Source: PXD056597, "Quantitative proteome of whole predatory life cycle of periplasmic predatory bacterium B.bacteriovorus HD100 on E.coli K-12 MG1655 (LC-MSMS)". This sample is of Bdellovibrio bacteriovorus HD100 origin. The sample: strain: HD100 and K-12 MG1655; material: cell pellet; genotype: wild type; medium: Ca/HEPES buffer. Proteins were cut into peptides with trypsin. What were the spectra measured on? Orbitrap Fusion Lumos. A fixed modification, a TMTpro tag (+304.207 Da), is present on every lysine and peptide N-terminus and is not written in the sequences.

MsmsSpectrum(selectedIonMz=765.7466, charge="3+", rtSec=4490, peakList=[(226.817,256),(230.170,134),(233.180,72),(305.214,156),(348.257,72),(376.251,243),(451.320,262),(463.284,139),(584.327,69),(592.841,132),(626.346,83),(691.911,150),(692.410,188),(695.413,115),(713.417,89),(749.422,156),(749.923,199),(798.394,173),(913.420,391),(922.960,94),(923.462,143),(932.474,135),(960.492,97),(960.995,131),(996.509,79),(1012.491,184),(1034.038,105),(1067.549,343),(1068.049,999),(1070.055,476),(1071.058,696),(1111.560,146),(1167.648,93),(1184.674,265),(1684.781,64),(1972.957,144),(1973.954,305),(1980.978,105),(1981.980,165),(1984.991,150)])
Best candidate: ASYGDDVVPAFRFDK
P(correct): 99%
Could also be: none
Mods: only the fixed ones | Calculated mass: 2294.2192 Da | Precursor mass error: -0.5 ppm | Share of listed intensity explained: 46% | Cleavages seen: 9 of 14 | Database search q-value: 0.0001 | Protein: Molybdopterin oxidoreductase, iron-sulfur binding subunit (hmoA, Q6MML9) | Location: 233-247 | Precursor neutral mass: 2294.218 Da | Order not shown by the fragments: G4-D5, P9-R12, F13-D14
Annotation: 451.320: y(1) +K; 713.417: y(3) +FD; 1184.674: y(7); 592.841: y(7)^2; 691.911: y(9)^2 +VV; 749.422: y(10)^2 +D; 960.492: y(14)^2; 376.251: b(1) +A; 463.284: b(2) +S; 626.346: b(3) +Y; 798.394: b(5) +GD; 913.420: b(6) +D; 1012.491: b(7) +V; 1111.560: b(8) +V; 922.960: b(14)^2; 1167.648: y(7)-NH3; 584.327: y(7)-NH3^2; 348.257: a(1); 305.214: cleaved tag; 692.410: y(9)^2 isotope; 749.923: y(10)^2 isotope; 923.462: b(14)^2 isotope; 960.995: y(14)^2 isotope